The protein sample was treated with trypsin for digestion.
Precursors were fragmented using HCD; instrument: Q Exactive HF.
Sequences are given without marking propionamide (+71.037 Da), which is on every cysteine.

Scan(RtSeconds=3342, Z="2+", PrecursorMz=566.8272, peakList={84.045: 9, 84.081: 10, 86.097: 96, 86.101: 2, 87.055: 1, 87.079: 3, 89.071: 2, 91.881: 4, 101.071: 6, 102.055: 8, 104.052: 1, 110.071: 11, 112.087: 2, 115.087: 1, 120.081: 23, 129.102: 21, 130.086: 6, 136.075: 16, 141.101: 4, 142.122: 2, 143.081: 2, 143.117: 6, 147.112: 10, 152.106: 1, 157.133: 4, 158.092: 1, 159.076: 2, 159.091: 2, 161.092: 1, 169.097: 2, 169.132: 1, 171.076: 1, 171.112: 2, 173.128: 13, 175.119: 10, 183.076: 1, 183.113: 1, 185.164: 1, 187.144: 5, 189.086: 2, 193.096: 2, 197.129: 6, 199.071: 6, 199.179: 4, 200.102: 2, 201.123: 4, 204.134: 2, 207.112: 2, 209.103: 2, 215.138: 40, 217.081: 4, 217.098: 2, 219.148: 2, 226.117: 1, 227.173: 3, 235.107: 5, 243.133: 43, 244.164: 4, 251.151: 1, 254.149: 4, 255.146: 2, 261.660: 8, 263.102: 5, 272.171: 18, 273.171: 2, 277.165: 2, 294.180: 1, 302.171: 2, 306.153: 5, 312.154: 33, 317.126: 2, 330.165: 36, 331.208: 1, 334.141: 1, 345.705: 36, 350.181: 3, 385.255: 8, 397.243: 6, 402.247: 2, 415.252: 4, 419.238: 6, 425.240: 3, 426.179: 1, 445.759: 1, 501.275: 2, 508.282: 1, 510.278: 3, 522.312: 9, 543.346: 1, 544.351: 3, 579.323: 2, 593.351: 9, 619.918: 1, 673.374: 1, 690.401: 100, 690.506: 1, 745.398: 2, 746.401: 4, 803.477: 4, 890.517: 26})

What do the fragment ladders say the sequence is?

For the precursor at m/z 566.8272 in charge state 2+, the neutral mass is 1131.640 Da.

Starting from water plus a proton (19.018), the y series reads from the C-terminus:
y1 175.119: +156.101 = R
y2 272.171: +97.052 = P
y3 385.255: +113.084 = L/I
y4 522.312: +137.057 = H
y5 593.351: +71.039 = A
y6 690.401: +97.050 = P
y7 803.477: +113.076 = L/I
y8 890.517: +87.040 = S
Interval from the last y ion to the full peptide (MH+): 242.13 = possibly E + L/I, or K + N (order not shown)

b ladder, read from the N-terminal end, beginning with a proton (1.007):
b2 243.133: +242.126 = possibly E + L/I, or K + N (order not shown)
b3 330.165: +87.032 = S

Result: [242.126 Da]SLPAHLPR, incomplete where a mass is shown. Leu and Ile weigh the same, so both are written L.

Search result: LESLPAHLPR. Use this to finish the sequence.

242.126 = LE (calculated 242.127)
Calculated mass 1131.640 Da; observed 1131.640 Da.

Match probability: 0.99
Peak annotations:
- y1, 175.119
- y2, 272.171
- y3, 385.255
- y4, 522.312
- y5, 593.351
- y6, 690.401
- y6++, 345.705
- y7, 803.477
- y7++, 402.247
- y8, 890.517
- y8++, 445.759
- y9++, 510.278
- b2, 243.133
- b3, 330.165
- y1-NH3, 158.092
- y2-NH3, 255.146
- y6-NH3, 673.374
- y9-H2O++, 501.275
- b3-H2O, 312.154
- b4-H2O, 425.240
- a2, 215.138
- a3, 302.171
- PA-CO internal, 141.101
- PA internal, 169.097
- SL-CO internal, 173.128
- SL-H2O internal, 183.113
- ES-CO internal, 189.086
- ES-H2O internal, 199.071
- SL internal, 201.123
- AH internal, 209.103
- ES internal, 217.081
- HL internal, 251.151
- PAH internal, 306.153
- LPAH internal, 419.238
- E-H2O immonium, 84.045
- L/I immonium, 86.097
- E immonium, 102.055
- H immonium, 110.071
- R-NH3 immonium, 112.087